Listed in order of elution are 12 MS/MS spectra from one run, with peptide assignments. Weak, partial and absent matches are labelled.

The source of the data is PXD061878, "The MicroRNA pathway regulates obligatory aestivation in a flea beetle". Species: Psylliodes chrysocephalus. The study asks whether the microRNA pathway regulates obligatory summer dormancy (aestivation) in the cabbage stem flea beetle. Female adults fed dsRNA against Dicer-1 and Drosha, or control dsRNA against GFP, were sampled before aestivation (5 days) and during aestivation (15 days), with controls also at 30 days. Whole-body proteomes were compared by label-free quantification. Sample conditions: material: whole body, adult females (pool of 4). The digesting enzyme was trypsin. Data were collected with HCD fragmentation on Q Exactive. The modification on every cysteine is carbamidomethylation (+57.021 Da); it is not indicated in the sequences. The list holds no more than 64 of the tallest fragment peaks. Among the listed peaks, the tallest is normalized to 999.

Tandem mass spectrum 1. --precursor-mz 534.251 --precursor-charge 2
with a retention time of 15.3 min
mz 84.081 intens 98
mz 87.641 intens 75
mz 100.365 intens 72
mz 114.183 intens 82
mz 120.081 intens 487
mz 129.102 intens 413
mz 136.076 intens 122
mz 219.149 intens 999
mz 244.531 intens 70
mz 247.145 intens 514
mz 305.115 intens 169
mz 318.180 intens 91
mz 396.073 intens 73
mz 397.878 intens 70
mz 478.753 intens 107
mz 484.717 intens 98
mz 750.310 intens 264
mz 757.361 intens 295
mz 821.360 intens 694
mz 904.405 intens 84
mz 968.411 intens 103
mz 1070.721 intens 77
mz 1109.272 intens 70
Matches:
1. VFAENM[Oxidation]QGR - good, 90%
Modifications: oxidation on M6
Cleavages seen: 3 of 8
From protein: non-specific serine/threonine protein kinase (PSYICH_LOCUS4557, A0A9P0CR31)
Residues: 5992-6000
Neutral mass: 1066.487 Da
Ions assigned:
imm F	120.081
a2	219.149
b2	247.145
b3	318.180
y8++	484.717
y6	750.310
y7-CH4SO	757.361
y7	821.360
y8	968.411

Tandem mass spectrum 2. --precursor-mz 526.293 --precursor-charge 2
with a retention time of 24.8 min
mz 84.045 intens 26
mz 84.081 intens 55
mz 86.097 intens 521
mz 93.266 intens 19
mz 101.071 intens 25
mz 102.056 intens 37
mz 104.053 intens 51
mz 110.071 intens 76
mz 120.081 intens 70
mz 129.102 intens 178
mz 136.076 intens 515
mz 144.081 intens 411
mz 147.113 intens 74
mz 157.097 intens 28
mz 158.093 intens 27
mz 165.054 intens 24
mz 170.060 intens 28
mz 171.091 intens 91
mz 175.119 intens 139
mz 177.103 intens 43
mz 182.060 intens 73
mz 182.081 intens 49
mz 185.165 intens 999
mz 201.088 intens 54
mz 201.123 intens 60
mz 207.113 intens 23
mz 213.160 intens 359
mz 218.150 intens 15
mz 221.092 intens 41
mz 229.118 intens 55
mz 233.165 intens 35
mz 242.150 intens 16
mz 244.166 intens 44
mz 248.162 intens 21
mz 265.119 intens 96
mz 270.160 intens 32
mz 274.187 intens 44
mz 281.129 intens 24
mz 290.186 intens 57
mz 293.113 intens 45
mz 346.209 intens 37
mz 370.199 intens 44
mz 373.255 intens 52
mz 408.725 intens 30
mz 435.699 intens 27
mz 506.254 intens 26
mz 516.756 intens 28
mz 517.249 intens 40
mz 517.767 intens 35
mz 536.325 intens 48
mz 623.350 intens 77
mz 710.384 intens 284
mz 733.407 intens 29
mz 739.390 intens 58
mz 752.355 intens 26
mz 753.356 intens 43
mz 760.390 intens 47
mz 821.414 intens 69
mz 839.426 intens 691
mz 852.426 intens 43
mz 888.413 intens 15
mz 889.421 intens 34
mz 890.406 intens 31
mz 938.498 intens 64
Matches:
1. LVESSYVVR - firm, 99%
Modifications: none
Cleavages seen: 8 of 8
From protein: Uncharacterized protein (PSYICH_LOCUS12284, A0A9P0D222)
Residues: 186-194
Neutral mass: 1050.571 Da
Ions assigned:
imm E-H2O	84.045
imm L/I	86.097
imm E	102.056
imm Y	136.076
y1-NH3	158.093
y1	175.119
a2	185.165
int VE-CO	201.123
b2	213.160
int VE	229.118
y2	274.187
y3	373.255
y4	536.325
y5	623.350
y6	710.384
b7-H2O	760.390
y7-H2O	821.414
y7	839.426
y8	938.498

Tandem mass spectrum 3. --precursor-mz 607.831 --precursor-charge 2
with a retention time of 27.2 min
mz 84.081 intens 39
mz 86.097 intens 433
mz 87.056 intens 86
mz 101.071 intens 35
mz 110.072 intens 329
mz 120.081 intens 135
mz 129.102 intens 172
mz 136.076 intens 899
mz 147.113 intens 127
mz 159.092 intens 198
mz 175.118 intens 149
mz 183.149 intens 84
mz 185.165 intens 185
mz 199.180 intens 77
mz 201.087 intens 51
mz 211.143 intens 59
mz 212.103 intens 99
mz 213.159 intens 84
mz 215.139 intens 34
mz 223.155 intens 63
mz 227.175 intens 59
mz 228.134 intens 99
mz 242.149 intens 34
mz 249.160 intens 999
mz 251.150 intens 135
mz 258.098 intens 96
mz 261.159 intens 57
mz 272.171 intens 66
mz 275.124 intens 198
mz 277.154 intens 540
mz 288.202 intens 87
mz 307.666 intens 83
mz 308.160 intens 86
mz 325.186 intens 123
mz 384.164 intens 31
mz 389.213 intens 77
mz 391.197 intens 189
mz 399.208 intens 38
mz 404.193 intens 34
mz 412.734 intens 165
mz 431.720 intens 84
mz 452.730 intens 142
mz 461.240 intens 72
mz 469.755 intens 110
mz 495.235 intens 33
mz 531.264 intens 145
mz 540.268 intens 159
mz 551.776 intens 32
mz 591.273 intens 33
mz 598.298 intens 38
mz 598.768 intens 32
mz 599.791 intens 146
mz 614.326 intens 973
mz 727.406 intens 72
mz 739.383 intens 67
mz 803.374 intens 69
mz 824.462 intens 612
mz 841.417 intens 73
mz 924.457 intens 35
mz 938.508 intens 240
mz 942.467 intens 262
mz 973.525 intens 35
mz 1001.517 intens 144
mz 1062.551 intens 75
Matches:
1. YLNPLPQNGAK - firm, 99%
Modifications: none
Cleavages seen: 6 of 10
From protein: Carboxylic ester hydrolase (PSYICH_LOCUS5101, A0A9P0GAY5)
Residues: 496-506
Neutral mass: 1213.647 Da
Ions assigned:
imm K-NH3	84.081
imm L/I	86.097
imm N	87.056
imm Q	101.071
y1-H2O	129.102
imm Y	136.076
y1	147.113
int PL-CO	183.149
int PL	211.143
int NP	212.103
int LN	228.134
a2	249.160
b2	277.154
y6++	307.666
int LNP	325.186
y4	389.213
b3	391.197
y8++	412.734
y9-NH3++	461.240
y9++	469.755
y6	614.326
y7	727.406
y8	824.462
y9	938.508

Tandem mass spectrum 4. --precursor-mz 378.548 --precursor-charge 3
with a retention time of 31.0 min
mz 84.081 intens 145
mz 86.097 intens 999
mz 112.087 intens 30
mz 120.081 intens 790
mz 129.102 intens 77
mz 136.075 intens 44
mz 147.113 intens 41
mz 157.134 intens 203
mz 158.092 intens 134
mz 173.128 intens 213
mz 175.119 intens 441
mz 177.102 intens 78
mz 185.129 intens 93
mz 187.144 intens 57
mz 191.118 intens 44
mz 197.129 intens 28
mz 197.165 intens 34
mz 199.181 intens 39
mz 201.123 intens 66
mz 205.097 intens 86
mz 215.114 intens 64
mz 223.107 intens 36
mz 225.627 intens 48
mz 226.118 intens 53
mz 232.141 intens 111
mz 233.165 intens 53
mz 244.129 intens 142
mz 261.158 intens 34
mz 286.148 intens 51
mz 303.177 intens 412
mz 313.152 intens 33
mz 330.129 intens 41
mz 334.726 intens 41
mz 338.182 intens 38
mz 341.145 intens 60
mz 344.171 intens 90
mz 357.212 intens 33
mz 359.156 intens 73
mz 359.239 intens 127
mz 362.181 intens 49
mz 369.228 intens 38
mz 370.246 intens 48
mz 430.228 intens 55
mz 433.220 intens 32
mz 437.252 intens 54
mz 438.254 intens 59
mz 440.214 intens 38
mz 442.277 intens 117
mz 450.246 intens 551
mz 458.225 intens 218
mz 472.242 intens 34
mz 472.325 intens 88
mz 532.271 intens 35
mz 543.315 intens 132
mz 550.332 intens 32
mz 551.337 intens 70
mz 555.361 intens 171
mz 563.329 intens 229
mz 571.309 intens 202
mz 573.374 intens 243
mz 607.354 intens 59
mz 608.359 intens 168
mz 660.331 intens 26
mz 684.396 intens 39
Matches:
1. KDDVILFAGR - tentative, 50%
2. KDDVIIFAGR - tentative, 50%
Neutral mass: 1132.622 Da
Ions assigned for the leading candidate:
imm K-NH3	84.081
imm L/I	86.097
imm R-NH3	112.087
imm F	120.081
y1-NH3	158.092
y1	175.119
y2-NH3	215.114
y4++	225.627
b2-H2O	226.118
y2	232.141
int LF-CO	233.165
b2	244.129
int LF	261.158
y3-NH3	286.148
y3	303.177
int DDV	330.129
b3-H2O	341.145
b3	359.156
a4	430.228
y4-NH3	433.220
b4-H2O	440.214
y4	450.246
b4	458.225
a5	543.315
y5	563.329
b5	571.309
b6	684.396

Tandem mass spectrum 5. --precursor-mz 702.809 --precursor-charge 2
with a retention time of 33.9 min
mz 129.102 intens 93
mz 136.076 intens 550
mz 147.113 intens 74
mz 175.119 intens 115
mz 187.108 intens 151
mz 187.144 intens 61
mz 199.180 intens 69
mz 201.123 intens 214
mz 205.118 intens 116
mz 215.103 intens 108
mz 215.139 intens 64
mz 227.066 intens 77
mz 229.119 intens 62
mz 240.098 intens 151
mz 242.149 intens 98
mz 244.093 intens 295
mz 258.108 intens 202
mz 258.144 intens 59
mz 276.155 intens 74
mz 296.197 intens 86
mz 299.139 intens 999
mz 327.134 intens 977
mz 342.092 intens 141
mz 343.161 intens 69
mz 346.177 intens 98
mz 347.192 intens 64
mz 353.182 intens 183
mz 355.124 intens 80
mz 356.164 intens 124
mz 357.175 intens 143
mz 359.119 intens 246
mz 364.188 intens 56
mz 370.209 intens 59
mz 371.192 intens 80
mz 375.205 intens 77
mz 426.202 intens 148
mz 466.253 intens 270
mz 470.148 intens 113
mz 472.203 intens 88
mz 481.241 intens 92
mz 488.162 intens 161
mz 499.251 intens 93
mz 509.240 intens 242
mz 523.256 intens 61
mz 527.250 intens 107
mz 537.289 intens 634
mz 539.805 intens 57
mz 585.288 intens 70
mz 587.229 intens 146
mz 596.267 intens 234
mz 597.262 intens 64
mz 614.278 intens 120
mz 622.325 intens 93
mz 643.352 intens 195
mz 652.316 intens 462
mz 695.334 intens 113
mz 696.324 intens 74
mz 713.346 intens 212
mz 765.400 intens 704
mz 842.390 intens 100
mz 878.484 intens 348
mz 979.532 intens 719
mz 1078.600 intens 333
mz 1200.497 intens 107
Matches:
1. EQLQDVEDQDVS - firm, 99%
Modifications: none
Cleavages seen: 7 of 11
From protein: 14-3-3 protein epsilon (PSYICH_LOCUS3145, A0A9P0CH04)
Residues: 245-256
Neutral mass: 1403.603 Da
Ions assigned:
y2-H2O	187.108
y2	205.118
b2-H2O	240.098
b2	258.108
b3-H2O	353.182
b3	371.192
b4-H2O	481.241
b4	499.251
b5-H2O	596.267
b5	614.278
b6-H2O	695.334
b6-NH3	696.324
b6	713.346
b7	842.390
b10	1200.497
Apparently also in the isolation window: YYVTIIDAPGHR [z=2] - y1 175.119, b2 327.134, b3 426.202, y4 466.253, b4 527.250, y5 537.289, y6 652.316, y7 765.400, y8 878.484, y9 979.532, y10 1078.600

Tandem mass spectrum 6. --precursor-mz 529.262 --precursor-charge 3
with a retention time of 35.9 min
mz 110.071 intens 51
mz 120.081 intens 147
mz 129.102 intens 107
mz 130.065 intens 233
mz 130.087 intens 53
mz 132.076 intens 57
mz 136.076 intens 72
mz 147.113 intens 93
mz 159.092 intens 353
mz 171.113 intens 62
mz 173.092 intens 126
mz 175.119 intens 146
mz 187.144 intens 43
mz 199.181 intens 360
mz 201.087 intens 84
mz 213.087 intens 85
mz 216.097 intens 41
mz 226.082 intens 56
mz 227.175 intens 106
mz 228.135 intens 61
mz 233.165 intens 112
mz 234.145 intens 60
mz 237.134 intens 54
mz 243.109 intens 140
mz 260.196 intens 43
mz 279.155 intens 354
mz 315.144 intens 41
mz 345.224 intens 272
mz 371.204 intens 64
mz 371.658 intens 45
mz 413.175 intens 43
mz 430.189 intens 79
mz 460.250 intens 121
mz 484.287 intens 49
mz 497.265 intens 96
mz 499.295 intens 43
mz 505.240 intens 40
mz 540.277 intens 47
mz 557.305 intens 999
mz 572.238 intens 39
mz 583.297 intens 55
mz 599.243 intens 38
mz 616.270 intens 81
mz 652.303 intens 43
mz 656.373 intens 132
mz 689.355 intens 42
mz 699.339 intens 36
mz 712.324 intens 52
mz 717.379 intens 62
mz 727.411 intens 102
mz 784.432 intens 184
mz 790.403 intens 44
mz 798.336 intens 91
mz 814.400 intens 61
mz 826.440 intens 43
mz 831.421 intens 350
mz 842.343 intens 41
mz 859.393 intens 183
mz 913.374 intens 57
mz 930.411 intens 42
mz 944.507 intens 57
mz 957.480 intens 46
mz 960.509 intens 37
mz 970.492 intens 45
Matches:
1. NQSTGQWGAVPDVAR - firm, 99%
Modifications: none
Cleavages seen: 9 of 14
From protein: Aconitate hydratase, mitochondrial (PSYICH_LOCUS15597, A0A9P0GMS2)
Residues: 640-654
Neutral mass: 1584.764 Da
Ions assigned:
imm W	159.092
y1	175.119
int PD	213.087
int QS	216.097
b2-NH3	226.082
int GAV	228.135
b2	243.109
y5++	279.155
int QW	315.144
y3	345.224
b4-H2O	413.175
y4	460.250
y5-NH3	540.277
y5	557.305
b6-NH3	599.243
b6	616.270
y6	656.373
y7	727.411
y8	784.432
b8-NH3	842.343
b9-NH3	913.374
b9	930.411
Apparently also in the isolation window: IGNTGGMMDNILHSK [z=3] - y1 147.113, b2 171.113, y2 234.145, y3 371.204, y4 484.287, y7 826.440, y8 957.480

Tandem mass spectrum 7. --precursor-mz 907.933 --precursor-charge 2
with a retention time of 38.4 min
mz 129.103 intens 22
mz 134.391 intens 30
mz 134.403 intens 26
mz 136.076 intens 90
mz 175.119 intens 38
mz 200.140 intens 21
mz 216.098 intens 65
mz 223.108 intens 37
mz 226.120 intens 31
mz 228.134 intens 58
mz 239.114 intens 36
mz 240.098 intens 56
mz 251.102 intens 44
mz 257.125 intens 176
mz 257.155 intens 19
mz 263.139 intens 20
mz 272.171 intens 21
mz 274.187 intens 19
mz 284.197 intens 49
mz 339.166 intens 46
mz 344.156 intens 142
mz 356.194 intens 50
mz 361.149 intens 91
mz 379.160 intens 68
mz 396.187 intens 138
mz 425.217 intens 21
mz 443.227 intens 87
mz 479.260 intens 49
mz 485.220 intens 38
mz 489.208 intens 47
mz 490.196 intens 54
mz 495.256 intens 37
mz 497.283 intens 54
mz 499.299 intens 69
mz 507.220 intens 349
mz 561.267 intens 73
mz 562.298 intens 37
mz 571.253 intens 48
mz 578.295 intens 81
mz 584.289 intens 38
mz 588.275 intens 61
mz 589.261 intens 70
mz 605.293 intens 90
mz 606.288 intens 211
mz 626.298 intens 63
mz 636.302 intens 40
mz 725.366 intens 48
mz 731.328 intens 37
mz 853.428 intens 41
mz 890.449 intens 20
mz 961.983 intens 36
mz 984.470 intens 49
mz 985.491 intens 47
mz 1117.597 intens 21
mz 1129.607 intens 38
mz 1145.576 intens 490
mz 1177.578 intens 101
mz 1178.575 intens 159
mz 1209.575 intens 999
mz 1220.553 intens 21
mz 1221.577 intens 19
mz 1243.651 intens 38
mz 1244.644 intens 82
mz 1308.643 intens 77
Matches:
1. YSQQVPQMQVM[Oxidation]GFQK - firm, 99%
Modifications: oxidation on M11
Cleavages seen: 9 of 14
From protein: Uncharacterized protein (PSYICH_LOCUS1754, A0A9P0CJC7)
Residues: 279-293
Neutral mass: 1813.851 Da
Ions assigned:
y1-H2O	129.103
imm Y	136.076
int QV-CO	200.140
int SQ	216.098
a2	223.108
int PQ	226.120
int QV	228.134
b2	251.102
int QQ	257.125
int SQQ	344.156
int QQV	356.194
b3-H2O	361.149
b3	379.160
int SQQV	443.227
y4	479.260
int PQMQ	485.220
b4-H2O	489.208
b4-NH3	490.196
b4	507.220
y5-CH4SO	562.298
a5	578.295
int PQMQV	584.289
b5-H2O	588.275
b5-NH3	589.261
y10++	605.293
b5	606.288
y5	626.298
y6	725.366
y7	853.428
y8	984.470
y10-CH4SO	1145.576
y10	1209.575
y11-CH4SO	1244.644
y11	1308.643

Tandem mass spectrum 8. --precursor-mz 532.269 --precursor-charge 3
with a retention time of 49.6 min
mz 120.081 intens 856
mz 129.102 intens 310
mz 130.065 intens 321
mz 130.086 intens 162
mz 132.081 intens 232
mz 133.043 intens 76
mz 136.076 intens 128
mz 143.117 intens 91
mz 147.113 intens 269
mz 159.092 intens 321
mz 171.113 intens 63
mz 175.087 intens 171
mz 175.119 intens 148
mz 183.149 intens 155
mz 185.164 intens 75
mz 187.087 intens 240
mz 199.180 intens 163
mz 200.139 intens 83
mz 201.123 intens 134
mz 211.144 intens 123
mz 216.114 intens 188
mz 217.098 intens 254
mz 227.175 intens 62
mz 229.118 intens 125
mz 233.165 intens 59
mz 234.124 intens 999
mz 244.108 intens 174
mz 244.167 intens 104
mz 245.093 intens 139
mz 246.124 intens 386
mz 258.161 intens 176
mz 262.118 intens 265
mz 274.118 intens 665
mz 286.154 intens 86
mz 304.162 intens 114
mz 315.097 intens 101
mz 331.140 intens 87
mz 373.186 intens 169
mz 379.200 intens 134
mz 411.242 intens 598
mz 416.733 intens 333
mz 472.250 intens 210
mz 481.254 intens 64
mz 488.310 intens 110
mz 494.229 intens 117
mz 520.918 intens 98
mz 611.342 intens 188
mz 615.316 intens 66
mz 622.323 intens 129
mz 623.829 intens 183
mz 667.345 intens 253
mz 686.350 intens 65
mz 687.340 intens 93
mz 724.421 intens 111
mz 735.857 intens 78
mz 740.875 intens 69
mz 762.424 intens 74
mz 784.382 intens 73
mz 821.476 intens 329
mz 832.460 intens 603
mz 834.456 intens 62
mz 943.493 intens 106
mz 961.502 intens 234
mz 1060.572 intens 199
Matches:
1. NFSWVEPLKDTMK - firm, 99%
Modifications: none
Cleavages seen: 10 of 12
From protein: Fatty acid synthase (PSYICH_LOCUS15116, A0A9P0DBQ1)
Residues: 1315-1327
Neutral mass: 1593.785 Da
Ions assigned:
imm F	120.081
y1-H2O	129.102
y1-NH3	130.086
y1	147.113
imm W	159.092
int PL-CO	183.149
int VE-CO	201.123
int PL	211.144
int VE	229.118
a2	234.124
b2-H2O	244.108
b2-NH3	245.093
int SW-CO	246.124
int WV-CO	258.161
b2	262.118
int SW	274.118
int WV	286.154
b3-H2O	331.140
int SWV	373.186
y3	379.200
y7++	416.733
y8-H2O++	472.250
y8++	481.254
y4	494.229
y10-NH3++	615.316
y5	622.323
y10++	623.829
y11++	667.345
int PLKDTM	686.350
y12++	740.875
y7	832.460
y8-H2O	943.493
y8	961.502
y9	1060.572

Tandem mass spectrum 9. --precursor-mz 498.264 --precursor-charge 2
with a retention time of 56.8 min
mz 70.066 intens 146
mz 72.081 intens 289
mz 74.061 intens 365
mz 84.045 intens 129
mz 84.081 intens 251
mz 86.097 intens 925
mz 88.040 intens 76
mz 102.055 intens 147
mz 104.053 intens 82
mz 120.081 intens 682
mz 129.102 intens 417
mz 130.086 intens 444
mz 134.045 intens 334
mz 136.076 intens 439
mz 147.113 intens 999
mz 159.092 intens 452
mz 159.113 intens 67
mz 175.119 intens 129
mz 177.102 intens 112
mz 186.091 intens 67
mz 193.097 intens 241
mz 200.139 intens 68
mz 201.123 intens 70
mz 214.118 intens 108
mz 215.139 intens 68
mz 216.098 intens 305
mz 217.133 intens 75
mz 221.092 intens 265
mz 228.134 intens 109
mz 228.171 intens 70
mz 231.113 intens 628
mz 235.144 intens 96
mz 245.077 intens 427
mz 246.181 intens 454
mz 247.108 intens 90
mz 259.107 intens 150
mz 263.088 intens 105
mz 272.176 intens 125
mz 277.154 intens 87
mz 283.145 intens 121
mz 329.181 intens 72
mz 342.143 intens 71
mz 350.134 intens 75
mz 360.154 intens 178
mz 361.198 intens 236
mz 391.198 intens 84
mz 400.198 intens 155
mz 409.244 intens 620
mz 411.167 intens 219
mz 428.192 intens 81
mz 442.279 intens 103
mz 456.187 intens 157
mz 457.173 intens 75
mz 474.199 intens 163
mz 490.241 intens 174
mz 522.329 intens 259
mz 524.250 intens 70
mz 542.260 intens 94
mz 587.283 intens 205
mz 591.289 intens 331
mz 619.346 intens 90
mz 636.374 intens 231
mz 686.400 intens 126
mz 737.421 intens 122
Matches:
1. [Gln->pyro-Glu]-QFTNIYVK - firm, 99%
Modifications: cyclisation to pyroglutamate on the N-terminus
Cleavages seen: 6 of 7
From protein: Polyadenylate-binding protein (PSYICH_LOCUS9933, A0A9P0GGU6)
Residues: 191-198
Neutral mass: 994.513 Da
Ions assigned:
imm V	72.081
imm T	74.061
a1	84.045
imm K-NH3	84.081
imm L/I	86.097
imm F	120.081
y1-H2O	129.102
y1-NH3	130.086
imm Y	136.076
y1	147.113
int NI-CO	200.139
int TN	216.098
int NI	228.134
y2-H2O	228.171
a2	231.113
y2	246.181
b2	259.107
int IY	277.154
int TNI	329.181
b3-H2O	342.143
b3	360.154
int NIY	391.198
y3	409.244
b4-H2O	456.187
b4-NH3	457.173
b4	474.199
y4	522.329
b5	587.283
y5-NH3	619.346
y5	636.374
y6	737.421

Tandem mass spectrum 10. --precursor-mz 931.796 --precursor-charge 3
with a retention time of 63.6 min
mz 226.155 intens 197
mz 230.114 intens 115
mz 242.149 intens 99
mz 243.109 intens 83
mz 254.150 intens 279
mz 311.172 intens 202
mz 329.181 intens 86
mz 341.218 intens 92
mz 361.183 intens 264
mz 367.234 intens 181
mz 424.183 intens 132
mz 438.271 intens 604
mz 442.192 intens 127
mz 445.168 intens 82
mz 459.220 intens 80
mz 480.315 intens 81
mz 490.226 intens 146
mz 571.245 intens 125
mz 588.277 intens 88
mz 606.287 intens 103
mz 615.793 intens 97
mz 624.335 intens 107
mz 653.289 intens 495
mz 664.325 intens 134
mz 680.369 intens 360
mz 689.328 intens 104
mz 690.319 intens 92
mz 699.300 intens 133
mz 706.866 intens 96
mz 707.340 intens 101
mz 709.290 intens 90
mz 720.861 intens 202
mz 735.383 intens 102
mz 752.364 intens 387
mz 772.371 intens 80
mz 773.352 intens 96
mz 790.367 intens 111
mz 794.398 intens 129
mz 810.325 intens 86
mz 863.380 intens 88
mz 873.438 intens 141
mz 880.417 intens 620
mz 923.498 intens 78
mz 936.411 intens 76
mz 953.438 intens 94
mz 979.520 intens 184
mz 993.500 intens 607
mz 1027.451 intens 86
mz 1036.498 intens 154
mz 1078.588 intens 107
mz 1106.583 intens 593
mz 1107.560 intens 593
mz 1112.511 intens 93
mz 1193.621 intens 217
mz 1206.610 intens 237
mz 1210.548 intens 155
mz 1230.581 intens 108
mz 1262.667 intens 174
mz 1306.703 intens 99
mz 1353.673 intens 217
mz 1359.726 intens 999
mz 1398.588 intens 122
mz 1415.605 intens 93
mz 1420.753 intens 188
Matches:
1. KPDNKQEFENPLFVAYYSVDYVK - good, 90%
Modifications: none
Cleavages seen: 7 of 22
From protein: Protein disulfide-isomerase (PSYICH_LOCUS4166, A0A9P0CMB4)
Residues: 243-265
Neutral mass: 2792.366 Da
Ions assigned:
b2	226.155
b10++	615.793
b11++	664.325
b12++	720.861
b13++	794.398
y7	873.438
y8	1036.498
y10	1206.610
b10	1230.581
y11	1353.673

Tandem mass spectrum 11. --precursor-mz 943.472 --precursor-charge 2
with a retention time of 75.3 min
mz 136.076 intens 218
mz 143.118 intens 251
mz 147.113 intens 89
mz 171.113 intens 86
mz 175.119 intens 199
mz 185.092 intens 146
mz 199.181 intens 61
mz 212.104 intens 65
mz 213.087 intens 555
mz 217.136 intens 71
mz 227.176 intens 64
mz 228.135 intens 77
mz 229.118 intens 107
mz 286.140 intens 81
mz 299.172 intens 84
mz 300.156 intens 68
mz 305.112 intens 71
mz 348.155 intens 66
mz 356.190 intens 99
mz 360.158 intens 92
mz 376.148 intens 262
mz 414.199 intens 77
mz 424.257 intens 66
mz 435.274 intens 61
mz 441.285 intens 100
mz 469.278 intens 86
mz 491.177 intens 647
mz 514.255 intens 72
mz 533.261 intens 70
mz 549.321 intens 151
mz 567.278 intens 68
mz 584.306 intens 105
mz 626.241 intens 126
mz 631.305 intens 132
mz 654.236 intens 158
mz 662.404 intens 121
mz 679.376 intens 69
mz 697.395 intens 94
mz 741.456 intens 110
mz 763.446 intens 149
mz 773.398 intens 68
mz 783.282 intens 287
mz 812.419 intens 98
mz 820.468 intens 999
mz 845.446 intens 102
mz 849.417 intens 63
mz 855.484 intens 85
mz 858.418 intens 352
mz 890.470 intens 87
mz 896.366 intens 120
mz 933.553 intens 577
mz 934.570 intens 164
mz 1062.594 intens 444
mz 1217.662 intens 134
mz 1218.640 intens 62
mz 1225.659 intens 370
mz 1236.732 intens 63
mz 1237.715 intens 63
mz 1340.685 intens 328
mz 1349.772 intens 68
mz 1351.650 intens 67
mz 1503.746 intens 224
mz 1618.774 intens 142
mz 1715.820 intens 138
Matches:
1. GIPDYDYEIGTLNFIR - firm, 99%
Modifications: none
Cleavages seen: 12 of 15
From protein: Ubiquitin fusion degradation protein 1 homolog (PSYICH_LOCUS8255, A0A9P0GBU5)
Residues: 253-268
Neutral mass: 1884.929 Da
Ions assigned:
imm Y	136.076
a2	143.118
b2	171.113
y1	175.119
int PD-CO	185.092
int PD	213.087
int LN	228.135
int EIG	300.156
int PDY	376.148
y3	435.274
int PDYD	491.177
int PDYDY	654.236
y5	662.404
y6	763.446
int PDYDYE	783.282
y7	820.468
y14-H2O++	849.417
y14++	858.418
y8	933.553
y9	1062.594
y10	1225.659
y11	1340.685
y12	1503.746
y13	1618.774
y14	1715.820

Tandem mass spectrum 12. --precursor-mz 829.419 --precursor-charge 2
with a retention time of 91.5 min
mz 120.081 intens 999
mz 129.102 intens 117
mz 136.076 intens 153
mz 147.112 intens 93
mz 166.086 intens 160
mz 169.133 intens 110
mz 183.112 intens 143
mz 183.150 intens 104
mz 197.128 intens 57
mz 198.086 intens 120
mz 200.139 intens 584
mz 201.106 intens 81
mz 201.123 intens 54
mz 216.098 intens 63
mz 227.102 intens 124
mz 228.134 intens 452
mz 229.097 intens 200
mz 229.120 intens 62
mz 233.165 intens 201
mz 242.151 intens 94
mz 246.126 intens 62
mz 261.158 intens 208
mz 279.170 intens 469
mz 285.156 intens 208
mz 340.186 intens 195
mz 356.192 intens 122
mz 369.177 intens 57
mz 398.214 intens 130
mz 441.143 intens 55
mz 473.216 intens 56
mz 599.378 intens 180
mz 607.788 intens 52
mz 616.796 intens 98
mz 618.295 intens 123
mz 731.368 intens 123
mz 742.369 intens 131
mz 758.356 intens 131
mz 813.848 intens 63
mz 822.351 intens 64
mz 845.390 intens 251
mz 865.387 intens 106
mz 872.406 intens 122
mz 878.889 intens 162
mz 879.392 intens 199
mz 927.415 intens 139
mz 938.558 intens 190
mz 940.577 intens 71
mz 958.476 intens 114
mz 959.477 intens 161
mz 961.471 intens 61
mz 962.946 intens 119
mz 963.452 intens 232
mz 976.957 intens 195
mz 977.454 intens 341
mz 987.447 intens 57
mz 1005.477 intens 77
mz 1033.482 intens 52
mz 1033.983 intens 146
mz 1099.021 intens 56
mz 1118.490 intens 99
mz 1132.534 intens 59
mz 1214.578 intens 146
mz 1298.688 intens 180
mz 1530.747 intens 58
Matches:
1. NLGAGDTLFQNTFLF - good, 90%
Modifications: none
Cleavages seen: 6 of 14
From protein: RRM domain-containing protein (PSYICH_LOCUS4754, A0A9P0CPM9)
Residues: 269-283
Neutral mass: 1656.823 Da
Ions assigned:
imm F	120.081
y1	166.086
a2	200.139
b2	228.134
int LGA	242.151
y2-H2O	261.158
y2	279.170
b3	285.156
b4	356.192
b8	742.369
b9-NH3	872.406
b12-H2O	1214.578